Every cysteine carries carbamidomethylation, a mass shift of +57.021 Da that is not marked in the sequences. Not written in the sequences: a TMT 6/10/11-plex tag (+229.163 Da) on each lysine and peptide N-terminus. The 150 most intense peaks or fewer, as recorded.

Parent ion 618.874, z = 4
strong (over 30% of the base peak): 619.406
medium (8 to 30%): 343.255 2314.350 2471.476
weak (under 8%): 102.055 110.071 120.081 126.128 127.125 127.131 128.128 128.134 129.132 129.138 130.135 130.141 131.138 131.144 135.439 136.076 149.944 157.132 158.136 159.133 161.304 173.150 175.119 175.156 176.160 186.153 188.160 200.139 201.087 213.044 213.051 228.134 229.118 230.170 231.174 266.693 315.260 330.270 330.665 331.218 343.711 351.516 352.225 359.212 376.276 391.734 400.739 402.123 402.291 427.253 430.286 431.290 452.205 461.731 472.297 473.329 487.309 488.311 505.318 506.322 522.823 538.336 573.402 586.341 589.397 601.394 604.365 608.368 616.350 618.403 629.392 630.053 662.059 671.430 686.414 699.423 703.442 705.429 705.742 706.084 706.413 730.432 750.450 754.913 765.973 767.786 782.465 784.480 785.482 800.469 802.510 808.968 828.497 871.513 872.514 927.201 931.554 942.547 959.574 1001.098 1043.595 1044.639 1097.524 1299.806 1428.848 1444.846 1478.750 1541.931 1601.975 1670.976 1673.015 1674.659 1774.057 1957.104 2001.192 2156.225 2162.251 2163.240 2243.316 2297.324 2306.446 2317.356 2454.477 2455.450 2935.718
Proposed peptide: ELNITAAKEIEVGGGRK
Est. probability: 99%
Share of listed intensity explained: 27%
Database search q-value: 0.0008
Source protein: Small ribosomal subunit protein eS7 (RPS7, P62081)
Neutral mass: 2471.467 Da
Ion assignments:
immonium E: 102.06
tag reporter: 126.13
tag reporter: 127.13
tag reporter: 127.13
tag reporter: 128.13
tag reporter: 128.13
tag reporter: 129.13
tag reporter: 129.14
tag reporter: 130.14
tag reporter: 130.14
tag reporter: 131.14
tag reporter: 131.14
tag ion: 230.17
tag ion 13C: 231.17
y2^2+: 266.69
a1: 331.22
y5-NH3^2+: 343.71
y5^2+: 352.23
b1: 359.21
y1: 376.28
b2: 472.30
y8^2+: 522.82
b3: 586.34
y3: 589.40
y4-NH3: 629.39
a4: 671.43
y5-NH3: 686.41
b4: 699.42
y5: 703.44
y16^3+: 705.43
b9-NH3^2+: 706.41
y10^2+: 765.97
b5-H2O: 782.47
y6-NH3: 785.48
b5: 800.47
y6: 802.51
y12-NH3^2+: 828.50
b6: 871.51
y7: 931.55
b7: 942.55
y15^2+: 1001.10
y8: 1044.64
b8: 1299.81
b9: 1428.85
b10: 1541.93
y11: 1601.98
b11: 1670.98
y12: 1673.02
y13: 1774.06
y15: 2001.19

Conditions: Source species: Homo sapiens. Experimental condition: material: esophageal biopsy; multiplexed: Barrett's esophagus, paired adjacent normal and non-Barrett's control biopsies. The digesting enzyme was trypsin. MS instrument: Q Exactive HF-X. Peaks come from MaxQuant's processed lists, in which most multiply charged fragments are given as 1+.